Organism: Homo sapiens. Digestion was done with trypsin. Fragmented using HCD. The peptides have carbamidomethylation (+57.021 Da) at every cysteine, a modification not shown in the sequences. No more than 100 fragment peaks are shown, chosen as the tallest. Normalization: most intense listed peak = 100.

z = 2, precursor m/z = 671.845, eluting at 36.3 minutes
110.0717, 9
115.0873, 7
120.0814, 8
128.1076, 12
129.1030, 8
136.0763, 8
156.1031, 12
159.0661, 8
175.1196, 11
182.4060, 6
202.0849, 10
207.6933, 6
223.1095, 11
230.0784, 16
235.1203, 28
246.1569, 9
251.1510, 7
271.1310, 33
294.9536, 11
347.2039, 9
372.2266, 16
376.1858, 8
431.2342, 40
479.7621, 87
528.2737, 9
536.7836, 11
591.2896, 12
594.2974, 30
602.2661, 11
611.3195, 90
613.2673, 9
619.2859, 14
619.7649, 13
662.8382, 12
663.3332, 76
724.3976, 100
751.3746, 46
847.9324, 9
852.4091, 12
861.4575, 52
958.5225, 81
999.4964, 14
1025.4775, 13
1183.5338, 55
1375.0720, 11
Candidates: {"[Acetyl]-IDNPHITYTAR": "99%"}
Formula: C59H91N17O19
Calculated monoisotopic mass: 1341.6677 Da
Explained intensity: 74%
Source protein: Leucine-rich repeat neuronal protein 1 (LRRN1, Q6UXK5)
Species: Homo sapiens
Residues the ladder does not order: T7-Y8
Interpreted peaks: 110.0717 [immonium H] | 128.1076 [a1+] | 136.0763 [immonium Y] | 156.1031 [b1+] | 175.1196 [y1+] | 202.0849 [internal-DN-CO] | 230.0784 [internal-DN] | 235.1203 [internal-PH] | 246.1569 [y2+] | 251.1510 [internal-HI] | 271.1310 [b2+] | 347.2039 [y3+] | 431.2342 [y7++] | 479.7621 [y8++] | 528.2737 [y9-NH3++] | 536.7836 [y9++] | 591.2896 [a5+] | 594.2974 [y10++] | 602.2661 [b5-NH3+] | 611.3195 [y5+] | 619.2859 [b5+] | 662.8382 [prec-H2O++] | 663.3332 [prec-NH3++] | 724.3976 [y6+] | 861.4575 [y7+] | 958.5225 [y8+]